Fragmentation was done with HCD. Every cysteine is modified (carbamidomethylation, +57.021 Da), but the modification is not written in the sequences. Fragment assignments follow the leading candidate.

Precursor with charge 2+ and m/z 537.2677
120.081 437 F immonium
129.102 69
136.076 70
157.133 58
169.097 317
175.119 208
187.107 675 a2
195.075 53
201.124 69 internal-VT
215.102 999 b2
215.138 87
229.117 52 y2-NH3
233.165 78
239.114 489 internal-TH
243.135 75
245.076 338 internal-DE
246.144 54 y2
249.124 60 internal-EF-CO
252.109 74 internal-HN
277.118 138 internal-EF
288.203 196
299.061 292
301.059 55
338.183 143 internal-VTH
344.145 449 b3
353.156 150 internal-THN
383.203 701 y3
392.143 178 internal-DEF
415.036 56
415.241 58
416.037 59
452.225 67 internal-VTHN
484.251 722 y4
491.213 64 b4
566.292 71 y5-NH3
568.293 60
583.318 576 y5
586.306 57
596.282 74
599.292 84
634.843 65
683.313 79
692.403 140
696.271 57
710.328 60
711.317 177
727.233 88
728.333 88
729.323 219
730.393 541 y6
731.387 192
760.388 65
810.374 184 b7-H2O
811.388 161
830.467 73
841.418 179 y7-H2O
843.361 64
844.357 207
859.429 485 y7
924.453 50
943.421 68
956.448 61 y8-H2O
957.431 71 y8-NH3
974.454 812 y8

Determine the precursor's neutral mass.
Take the m/z, subtract 1.00728, multiply what remains by 2, and you get 1072.521 Da.

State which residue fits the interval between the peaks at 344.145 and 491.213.
It works out to 147.068, which fits phenylalanine (F) (residue mass 147.068).

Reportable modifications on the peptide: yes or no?
No modifications to list.

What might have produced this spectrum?
VDEFVTHNL [near certain]

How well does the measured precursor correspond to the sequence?
The calculated value is m/z 537.2667, and the resulting error is +1.8 ppm.

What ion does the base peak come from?
m/z 215.102 is b2: the first 2 residues (VD), charge 1+.

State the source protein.
Alcohol dehydrogenase class-3 (ADH5, P11766), residues 342 to 350.